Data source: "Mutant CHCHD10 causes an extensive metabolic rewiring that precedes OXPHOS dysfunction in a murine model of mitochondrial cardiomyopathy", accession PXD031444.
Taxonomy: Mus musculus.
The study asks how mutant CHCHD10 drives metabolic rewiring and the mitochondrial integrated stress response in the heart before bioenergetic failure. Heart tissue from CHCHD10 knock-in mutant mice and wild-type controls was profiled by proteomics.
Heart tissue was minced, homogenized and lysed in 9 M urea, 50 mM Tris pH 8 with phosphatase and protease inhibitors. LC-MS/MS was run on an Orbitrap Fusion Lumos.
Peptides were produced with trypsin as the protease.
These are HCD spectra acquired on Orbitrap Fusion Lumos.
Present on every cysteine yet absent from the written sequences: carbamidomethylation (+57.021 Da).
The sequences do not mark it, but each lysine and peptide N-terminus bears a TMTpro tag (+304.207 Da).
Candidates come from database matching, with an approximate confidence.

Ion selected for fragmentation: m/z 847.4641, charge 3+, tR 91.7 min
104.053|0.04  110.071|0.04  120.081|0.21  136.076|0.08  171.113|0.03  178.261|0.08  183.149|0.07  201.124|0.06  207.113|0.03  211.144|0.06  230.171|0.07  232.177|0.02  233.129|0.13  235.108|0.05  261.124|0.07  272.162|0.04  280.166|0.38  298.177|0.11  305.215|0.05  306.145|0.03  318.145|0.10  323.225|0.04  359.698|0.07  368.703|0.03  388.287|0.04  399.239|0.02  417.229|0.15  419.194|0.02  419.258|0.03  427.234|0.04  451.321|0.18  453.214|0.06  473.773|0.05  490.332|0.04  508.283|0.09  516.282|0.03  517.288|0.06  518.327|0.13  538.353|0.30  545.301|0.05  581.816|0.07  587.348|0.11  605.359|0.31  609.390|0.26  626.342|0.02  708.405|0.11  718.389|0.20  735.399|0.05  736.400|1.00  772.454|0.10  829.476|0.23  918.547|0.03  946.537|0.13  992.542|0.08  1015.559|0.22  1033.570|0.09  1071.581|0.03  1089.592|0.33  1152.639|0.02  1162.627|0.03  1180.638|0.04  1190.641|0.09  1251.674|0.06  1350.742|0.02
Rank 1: GGVSMPLSFAVTPYGYASK
Estimated probability: 0.99
Elemental formula: C105[13C]14H184N22[15N]4O32S
Calculated monoisotopic mass: 2539.3642 Da
Precursor mass error: +2.5 ppm
Intensity explained: 85%
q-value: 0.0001
Protein: Myomesin-1 (Myom1, Q62234)
Location: 364-382
Organism: Mus musculus
Precursor neutral mass: 2539.370 Da
Peak assignments: 104.053 imm M | 120.081 imm F | 136.076 imm Y | 171.113 int(AV) | 183.149 int(PL-CO) | 201.124 int(LS) | 207.113 int(SF-CO) | 211.144 int(PL) | 233.129 int(PY-CO) | 235.108 int(SF) | 261.124 int(PY) | 272.162 int(AVT) | 280.166 int(PLS-H2O) | 298.177 int(PLS) | 305.215 intact tag | 306.145 int(SFA) | 318.145 int(PYG) | 419.194 int(TPYG) | 419.258 b2 | 451.321 y1 | 490.332 a3 | 516.282 int(PLSFA) | 518.327 b3 | 538.353 y2 | 545.301 y7++ | 587.348 b4-H2O | 605.359 b4 | 609.390 y3 | 708.405 a5 | 718.389 b5-H2O | 736.400 b5 | 772.454 y4 | 829.476 y5 | 918.547 a7 | 946.537 b7 | 992.542 y6 | 1015.559 b8-H2O | 1033.570 b8 | 1071.581 y7-H2O | 1089.592 y7 | 1152.639 a9 | 1162.627 b9-H2O | 1180.638 b9 | 1190.641 y8 | 1251.674 b10 | 1350.742 b11